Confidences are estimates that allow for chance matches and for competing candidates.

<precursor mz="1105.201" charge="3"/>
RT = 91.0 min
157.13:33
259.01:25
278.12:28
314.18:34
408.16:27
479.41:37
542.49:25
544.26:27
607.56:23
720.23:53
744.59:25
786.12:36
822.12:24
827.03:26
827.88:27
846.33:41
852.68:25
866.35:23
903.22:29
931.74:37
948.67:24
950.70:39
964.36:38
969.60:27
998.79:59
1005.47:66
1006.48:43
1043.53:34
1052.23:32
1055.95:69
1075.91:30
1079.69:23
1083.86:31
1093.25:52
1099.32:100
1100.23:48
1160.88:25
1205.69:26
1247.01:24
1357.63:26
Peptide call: ALEVAEEKEAM(+15.99)AQFGSADSGASLGDILGAAFNK
Match probability: 0.90
Elemental formula: C142H225N37O52S | Monoisotopic mass: 3312.5820 Da | Explained intensity: 33% | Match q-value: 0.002 | Precursor neutral mass: 3312.581 Da | Order not shown by the fragments: A1-E3, V4-A21, S22-L23, D25-I26, G28-A29, F31-K33
Ion assignments: a2 (157.13) | b3 (314.18) | y3 (408.16) | y4 (479.41) | y6 (607.56) | y7 (720.23) | y9 (948.67) | y10 (1005.47) | y10 iso1 (1006.48) | precursor-H2O^3 (1099.32) | y12 (1205.69)

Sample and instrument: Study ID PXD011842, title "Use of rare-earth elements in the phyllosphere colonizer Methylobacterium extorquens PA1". The sample under study is from Methylorubrum extorquens PA1. Conditions of this sample: strain: PA1; material: bacterial cells; setting: in planta (Arabidopsis thaliana phyllosphere). The protease used was trypsin. Mass spectrometer: Orbitrap Fusion. Fragmentation method: HCD. The fragment scans are low resolution (about ±0.5 m/z).